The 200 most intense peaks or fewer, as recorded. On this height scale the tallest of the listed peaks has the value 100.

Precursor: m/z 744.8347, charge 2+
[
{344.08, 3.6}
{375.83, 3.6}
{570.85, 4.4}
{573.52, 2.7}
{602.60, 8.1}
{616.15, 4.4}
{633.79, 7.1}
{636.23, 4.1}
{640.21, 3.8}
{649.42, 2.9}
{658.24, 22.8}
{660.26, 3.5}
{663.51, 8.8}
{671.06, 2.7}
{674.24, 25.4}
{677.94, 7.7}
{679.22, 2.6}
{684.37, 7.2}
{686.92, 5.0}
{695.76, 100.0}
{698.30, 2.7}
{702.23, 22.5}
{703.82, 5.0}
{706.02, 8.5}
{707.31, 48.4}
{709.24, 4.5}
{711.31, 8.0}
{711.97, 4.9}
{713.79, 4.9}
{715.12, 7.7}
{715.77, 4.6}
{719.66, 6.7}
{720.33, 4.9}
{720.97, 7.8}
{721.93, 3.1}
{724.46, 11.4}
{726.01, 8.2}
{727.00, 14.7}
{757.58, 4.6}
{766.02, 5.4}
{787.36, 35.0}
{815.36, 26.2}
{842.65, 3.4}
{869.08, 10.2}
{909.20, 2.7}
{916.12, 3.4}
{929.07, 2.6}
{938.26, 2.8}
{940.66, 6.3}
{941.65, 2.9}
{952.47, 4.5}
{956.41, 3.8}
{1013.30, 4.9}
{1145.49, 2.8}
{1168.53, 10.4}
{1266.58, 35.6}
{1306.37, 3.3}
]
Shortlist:
1) ELTQTELGS[+79.9663]GGLFG	0.90
Chemical formula: C61H98N15O26P; Calculated monoisotopic mass: 1487.6545 Da; Matched intensity: 46%; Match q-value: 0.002; Precursor neutral mass: 1487.655 Da
Fragment matches: 674.24 y_7 | 787.36 y_8 | 1145.49 y_11 | 344.08 b_3 | 702.23 b_6 | 815.36 b_7 | 1266.58 b_12 | 684.37 b_6-H2O | 1168.53 b_12-H3PO4 | 695.76 p-H3PO4(2+)

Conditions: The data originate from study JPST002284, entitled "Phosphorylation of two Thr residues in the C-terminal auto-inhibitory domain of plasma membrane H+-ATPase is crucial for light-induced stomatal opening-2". The sample originates from Arabidopsis thaliana. The sample: material: guard cell protoplasts; extract: phosphopeptide enrichment (HAMMOC titania). Proteolytic enzyme: trypsin. These spectra were measured on LTQ Orbitrap. Fragments were measured at unit resolution, so match them within 0.5 m/z.